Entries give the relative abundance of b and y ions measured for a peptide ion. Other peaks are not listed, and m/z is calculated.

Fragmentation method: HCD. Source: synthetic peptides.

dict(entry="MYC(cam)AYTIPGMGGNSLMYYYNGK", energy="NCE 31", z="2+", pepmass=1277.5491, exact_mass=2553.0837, mz_values=[1651.724,455.142,526.179,644.304,938.408,481.241,807.367,1366.610,826.366,295.111,689.242,790.290,1309.588,318.177,1051.492,1138.524,1554.672,1764.808,204.134,1865.856], intensity_values=[100.0,20.0,14.0,11.0,11.0,10.0,10.0,10.0,8.0,7.0,6.0,6.0,6.0,5.0,5.0,5.0,5.0,5.0,4.0,4.0], annotation=["y15","b3","b4","y5","y7","y4","y6","y12","y15++","b2","b5","b6","y11","y3","y8","y9","y14","y16","y2","y17"])

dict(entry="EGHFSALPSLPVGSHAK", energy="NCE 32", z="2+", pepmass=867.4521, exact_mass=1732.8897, mz_values=[992.552,324.130,695.383,742.352,1263.706,629.268,1105.636,471.199,499.262,1176.674,1410.774,355.209,442.241,558.231,808.468,598.331,895.500,147.113,794.399,1039.521], intensity_values=[100.0,51.0,48.0,32.0,26.0,24.0,21.0,19.0,15.0,14.0,14.0,10.0,8.0,8.0,7.0,3.0,3.0,2.0,2.0,2.0], annotation=["y10","b3","y7","b7","y13","b6","y11","b4","y5","y12","y14","y3","y4","b5","y8","y6","y9","y1","b16++","b10"])

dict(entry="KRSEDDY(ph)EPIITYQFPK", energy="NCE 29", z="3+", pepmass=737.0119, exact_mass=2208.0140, mz_values=[896.488,600.732,783.404,1103.404,552.206,657.274,553.816,1106.625,682.356,244.166,1009.572,731.332,487.684,713.816,391.234,1313.541,974.362,616.305,519.293,366.170,147.113,448.747,501.278,764.340], intensity_values=[100.0,86.0,67.0,60.0,52.0,49.0,31.0,31.0,22.0,21.0,19.0,17.0,16.0,12.0,11.0,11.0,9.0,8.0,6.0,5.0,4.0,4.0,2.0,2.0], annotation=["y7","b9++","y6","b8","b8++","b10++","y9++","y9","y5","y2","y8","b6","b7++","b11++","y3","b10","b7","b5","y4","b6++","y1","y7++","b4","b12++"])

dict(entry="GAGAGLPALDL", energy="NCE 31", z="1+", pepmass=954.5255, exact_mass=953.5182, mz_values=[528.303,427.230,314.146,360.213,595.320,247.129,708.404,257.124,431.250,524.283,641.387,186.087], intensity_values=[100.0,13.0,12.0,9.0,8.0,6.0,5.0,4.0,3.0,3.0,3.0,1.0], annotation=["y5","b6","b5","y3","b8","y2","b9","b4","y4","b7","y6","b3"])

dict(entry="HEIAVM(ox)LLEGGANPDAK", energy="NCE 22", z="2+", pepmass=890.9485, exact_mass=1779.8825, mz_values=[267.109,1514.788,430.230,729.353,1351.667,858.395,1231.599,550.298,1401.704,1052.544,218.150,380.193,923.502,1563.747,451.230,971.479,810.418,1330.667,697.334,1084.563,1237.625,544.273,822.419,672.331,1109.566,817.896,1634.784,1643.831,147.113,782.377,1166.587,615.310,676.337,757.898,333.177], intensity_values=[100.0,86.0,79.0,73.0,71.0,66.0,66.0,59.0,58.0,57.0,52.0,52.0,50.0,50.0,41.0,41.0,39.0,35.0,28.0,28.0,27.0,24.0,22.0,17.0,17.0,13.0,12.0,12.0,11.0,8.0,8.0,7.0,6.0,6.0,3.0], annotation=["b2","y15","y4","y8","b13","y9","y12","b5","y14","b9","y2","b3","b8","b15","b4","y10","b7","y13","b6","y11","b12","y5","y16++","y7","b10","b16++","b16","y16","y1","b15++","b11","y6","b13++","y15++","y3"])

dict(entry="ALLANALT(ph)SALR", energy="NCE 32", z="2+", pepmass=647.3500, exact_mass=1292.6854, mz_values=[185.128,996.487,298.213,925.450,446.272,811.407,1109.571,175.119,740.370,627.286,288.203,359.240,554.330,369.250,463.229,555.289,483.293,498.747], intensity_values=[100.0,64.0,60.0,56.0,30.0,28.0,26.0,19.0,15.0,14.0,12.0,12.0,11.0,10.0,10.0,6.0,5.0,3.0], annotation=["b2","y9","b3","y8","y4","y7","y10","y1","y6","y5","y2","y3","b6","b4","y8++","y10++","b5","y9++"])

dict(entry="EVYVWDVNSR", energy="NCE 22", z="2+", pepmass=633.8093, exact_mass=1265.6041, mz_values=[776.369,590.289,1038.500,875.437,392.182,229.118,519.754,491.250,376.194,475.262,438.222,388.688,677.329,262.151,792.356], intensity_values=[100.0,32.0,29.0,27.0,26.0,18.0,14.0,12.0,7.0,7.0,4.0,3.0,3.0,2.0,1.0], annotation=["y6","y5","y8","y7","b3","b2","y8++","b4","y3","y4","y7++","y6++","b5","y2","b6"])

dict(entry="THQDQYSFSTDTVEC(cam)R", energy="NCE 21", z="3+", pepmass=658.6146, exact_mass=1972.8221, mz_values=[779.335,464.192,664.308,967.415,880.383,563.261,706.292,860.353,773.321,1007.422,547.731,430.680,610.258,655.768,335.150,484.211,504.215,1114.483,746.822,1094.454,440.695,557.745,387.164,239.114,175.119,482.199,332.658,601.261,755.826,1201.515,390.171,598.254,1310.528,282.134,367.172,682.793,820.347,305.633,1195.501,1411.576,868.365], intensity_values=[100.0,97.0,83.0,68.0,65.0,56.0,52.0,51.0,43.0,42.0,35.0,33.0,32.0,28.0,26.0,25.0,21.0,21.0,19.0,19.0,18.0,18.0,13.0,12.0,7.0,7.0,6.0,6.0,6.0,6.0,5.0,5.0,4.0,3.0,3.0,3.0,3.0,2.0,2.0,2.0,1.0], annotation=["y6","y3","y5","y8","y7","y4","b12++","b7","b6","b8","b9++","b7++","b5","b11++","y2","y8++","b8++","y9","y12++","b9","y7++","y9++","b6++","b2","y1","b4","y5++","y10++","b13++","y10","y6++","b10++","b11","y4++","b3","y11++","b14++","b5++","b10","b12","y14++"])

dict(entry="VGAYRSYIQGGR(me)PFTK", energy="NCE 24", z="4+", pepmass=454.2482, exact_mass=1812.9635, mz_values=[572.306,553.298,529.619,157.097,452.754,776.441,388.724,793.926,904.500], intensity_values=[100.0,17.0,4.0,2.0,2.0,2.0,1.0,1.0,1.0], annotation=["y15+++","y14+++","y13+++","b2","y8++","y7","y7++","y13++","y8"])

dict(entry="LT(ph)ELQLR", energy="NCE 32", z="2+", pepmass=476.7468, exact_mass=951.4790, mz_values=[658.388,529.346,416.262,175.119,288.203,295.105,265.176,839.402,424.148], intensity_values=[100.0,97.0,58.0,24.0,21.0,6.0,4.0,4.0,2.0], annotation=["y5","y4","y3","y1","y2","b2","y4++","y6","b3"])

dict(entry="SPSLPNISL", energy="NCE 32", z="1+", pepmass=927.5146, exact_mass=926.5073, mz_values=[543.314,272.124,385.208,185.092,709.388,596.304,656.398,332.218,219.134,446.261,482.261,796.420,840.483], intensity_values=[100.0,25.0,16.0,15.0,14.0,13.0,7.0,5.0,4.0,3.0,3.0,3.0,1.0], annotation=["y5","b3","b4","b2","b7","b6","y6","y3","y2","y4","b5","b8","y8"])

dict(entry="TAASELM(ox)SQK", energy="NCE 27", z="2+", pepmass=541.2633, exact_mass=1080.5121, mz_values=[173.092,909.435,838.398,244.129,622.323,751.365,455.221,509.239,362.203,331.161,419.702,980.472,147.113,490.740,460.204,275.171,573.288,376.186,720.323], intensity_values=[100.0,97.0,60.0,28.0,24.0,22.0,21.0,16.0,12.0,6.0,6.0,6.0,5.0,5.0,4.0,2.0,2.0,1.0,1.0], annotation=["b2","y8","y7","b3","y5","y6","y8++","y4","y3","b4","y7++","y9","y1","y9++","b5","y2","b6","y6++","b7"])

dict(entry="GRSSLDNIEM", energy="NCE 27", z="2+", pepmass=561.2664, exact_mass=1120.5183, mz_values=[730.348,843.432,972.474,150.058,616.305,279.101,422.220,365.678,501.278,486.741,214.130,308.656,388.194,392.185], intensity_values=[100.0,94.0,55.0,41.0,19.0,18.0,15.0,14.0,8.0,5.0,1.0,1.0,1.0,1.0], annotation=["b7","b8","b9","y1","b6","y2","b8++","b7++","b5","b9++","b2","b6++","b4","y3"])

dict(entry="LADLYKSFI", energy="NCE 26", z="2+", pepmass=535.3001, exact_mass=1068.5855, mz_values=[885.472,185.128,657.361,300.155,956.509,132.102,770.445,938.498,494.297,279.170,413.239], intensity_values=[100.0,58.0,49.0,43.0,34.0,29.0,19.0,17.0,16.0,15.0,8.0], annotation=["y7","b2","y5","b3","y8","y1","y6","b8","y4","y2","b4"])